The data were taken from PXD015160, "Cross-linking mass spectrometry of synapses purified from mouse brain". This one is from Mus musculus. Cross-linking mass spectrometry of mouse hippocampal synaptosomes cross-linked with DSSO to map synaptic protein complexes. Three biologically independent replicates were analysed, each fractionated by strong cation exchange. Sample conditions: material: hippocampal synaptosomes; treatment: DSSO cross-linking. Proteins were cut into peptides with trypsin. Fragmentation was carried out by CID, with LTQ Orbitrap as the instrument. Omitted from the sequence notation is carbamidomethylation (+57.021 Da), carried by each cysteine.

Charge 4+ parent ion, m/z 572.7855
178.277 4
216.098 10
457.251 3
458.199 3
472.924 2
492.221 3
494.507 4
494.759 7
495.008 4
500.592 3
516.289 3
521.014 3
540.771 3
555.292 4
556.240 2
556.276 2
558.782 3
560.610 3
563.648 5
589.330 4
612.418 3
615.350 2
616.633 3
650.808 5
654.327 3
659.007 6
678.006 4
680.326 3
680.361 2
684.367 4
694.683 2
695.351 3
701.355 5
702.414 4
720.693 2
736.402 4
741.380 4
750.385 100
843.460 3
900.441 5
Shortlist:
1. GAQALLRDYGFLPELGHDCR: 0.90
Modifications: only the fixed ones
Elemental formula: C100H154N30O30S
Precursor mass error: -1.7 ppm
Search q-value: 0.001
Protein: Glutamate receptor ionotropic, NMDA 2D (Grin2d, Q03391)
Protein's organism: Mus musculus
Measured neutral mass: 2287.113 Da
Fragment assignments:
- 494.76: b9^2
- 650.81: y11^2
- 678.01: y17^3
- 540.77: y18^4
- 616.63: y15^3
- 654.33: y16^3
- 492.22: y8^2
- 720.69: y18^3